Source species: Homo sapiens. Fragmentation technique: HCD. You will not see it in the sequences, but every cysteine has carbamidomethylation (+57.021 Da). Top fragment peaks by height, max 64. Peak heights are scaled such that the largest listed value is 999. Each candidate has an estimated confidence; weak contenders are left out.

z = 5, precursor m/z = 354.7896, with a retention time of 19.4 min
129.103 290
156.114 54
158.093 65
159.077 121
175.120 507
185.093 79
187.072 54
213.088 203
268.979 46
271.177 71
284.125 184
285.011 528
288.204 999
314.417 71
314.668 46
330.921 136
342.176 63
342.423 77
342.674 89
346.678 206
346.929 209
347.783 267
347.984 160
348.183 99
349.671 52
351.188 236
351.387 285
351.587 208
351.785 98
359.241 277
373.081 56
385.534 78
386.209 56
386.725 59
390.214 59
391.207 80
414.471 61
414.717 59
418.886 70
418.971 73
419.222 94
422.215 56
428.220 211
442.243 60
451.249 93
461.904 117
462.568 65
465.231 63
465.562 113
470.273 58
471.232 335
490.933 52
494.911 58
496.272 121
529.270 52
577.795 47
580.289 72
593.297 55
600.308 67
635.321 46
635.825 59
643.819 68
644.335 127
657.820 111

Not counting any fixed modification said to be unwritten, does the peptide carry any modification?
Nope.

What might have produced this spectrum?
PDAAKKEEERQEALR
P(correct): 99%

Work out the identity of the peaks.
288.204 is y2; 175.120 is y1; 471.232 is b12^3+; 351.387 is p-NH3^5+; 359.241 is y3; 351.188 is p-H2O^5+; 428.220 is b11^3+; 351.587 is p-NH3^5+ iso1; 213.088 is b2; 284.125 is b3; 644.335 is y10^2+; 159.077 is internal DA-CO; 496.272 is y12^3+; 351.785 is p-NH3^5+ iso2; 451.249 is y7^2+; 185.093 is a2; 385.534 is b10^3+; 580.289 is y9^2+; 271.177 is y2-NH3; 158.093 is y1-NH3; 442.243 is y7-H2O^2+; 386.725 is y6^2+; 635.825 is y10-NH3^2+; 494.911 is b13^3+; 470.273 is y4-H2O; 187.072 is internal DA; 577.795 is b10^2+